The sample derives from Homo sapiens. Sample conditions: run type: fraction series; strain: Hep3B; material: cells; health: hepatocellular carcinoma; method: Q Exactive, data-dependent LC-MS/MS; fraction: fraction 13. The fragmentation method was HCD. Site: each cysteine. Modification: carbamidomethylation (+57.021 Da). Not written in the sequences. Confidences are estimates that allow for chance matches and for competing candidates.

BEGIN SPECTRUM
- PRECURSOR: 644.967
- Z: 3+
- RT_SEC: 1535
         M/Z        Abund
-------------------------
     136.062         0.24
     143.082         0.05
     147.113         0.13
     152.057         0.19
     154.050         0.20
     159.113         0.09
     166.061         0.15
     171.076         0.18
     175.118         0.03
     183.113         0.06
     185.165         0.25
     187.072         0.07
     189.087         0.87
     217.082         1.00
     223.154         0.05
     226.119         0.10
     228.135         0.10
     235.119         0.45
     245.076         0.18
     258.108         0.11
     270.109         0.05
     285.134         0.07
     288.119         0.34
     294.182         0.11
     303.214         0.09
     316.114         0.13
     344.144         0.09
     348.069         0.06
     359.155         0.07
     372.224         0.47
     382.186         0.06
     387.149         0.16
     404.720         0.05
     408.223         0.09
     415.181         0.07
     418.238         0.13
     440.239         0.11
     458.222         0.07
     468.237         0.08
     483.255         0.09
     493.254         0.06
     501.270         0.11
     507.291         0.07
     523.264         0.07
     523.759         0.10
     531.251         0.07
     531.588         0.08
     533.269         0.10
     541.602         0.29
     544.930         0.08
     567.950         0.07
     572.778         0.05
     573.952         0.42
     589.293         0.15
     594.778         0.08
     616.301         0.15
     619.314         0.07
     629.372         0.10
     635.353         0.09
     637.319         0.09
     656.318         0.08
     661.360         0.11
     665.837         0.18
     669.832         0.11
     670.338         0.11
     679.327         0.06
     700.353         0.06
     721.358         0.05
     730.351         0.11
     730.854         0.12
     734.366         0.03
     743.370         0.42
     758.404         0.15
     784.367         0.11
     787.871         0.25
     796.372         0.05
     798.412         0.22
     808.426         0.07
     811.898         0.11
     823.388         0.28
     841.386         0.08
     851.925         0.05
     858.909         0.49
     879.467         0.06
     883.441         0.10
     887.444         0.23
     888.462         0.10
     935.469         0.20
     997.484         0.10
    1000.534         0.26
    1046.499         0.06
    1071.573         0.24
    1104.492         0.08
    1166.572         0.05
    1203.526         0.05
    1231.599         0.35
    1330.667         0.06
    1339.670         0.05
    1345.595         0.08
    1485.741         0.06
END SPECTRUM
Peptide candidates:
#1 SEAADEVCALEEKEPQK	almost certain, 99%
Modified residues: only the fixed ones | Formula: C79H129N21O33S | Theoretical neutral mass: 1931.8782 Da | Matched intensity: 48% | Taxon: Homo sapiens | Precursor neutral mass: 1931.879 Da | Order taken from the database: S1-E2, E12-K13, P15-Q16
Peak identities:
int(AA): 143.082
y1+: 147.113
int(AD): 187.072
a2+: 189.087
b2+: 217.082
int(PQ): 226.119
int(DE): 245.076
int(AAD): 258.108
b3-H2O+: 270.109
b3+: 288.119
int(ADE): 316.114
int(DEV): 344.144
b4+: 359.155
y3+: 372.224
int(EAAD): 387.149
int(ADEV): 415.181
y4-H2O+: 483.255
y4+: 501.270
y10++: 616.301
y11++: 665.837
y12-H2O++: 721.358
y12++: 730.351
y12++ iso1: 730.854
y6+: 758.404
y13++: 787.871
y14++: 823.388
y15++: 858.909
y7+: 887.444
y8+: 1000.534
y9+: 1071.573
y10+: 1231.599
y11+: 1330.667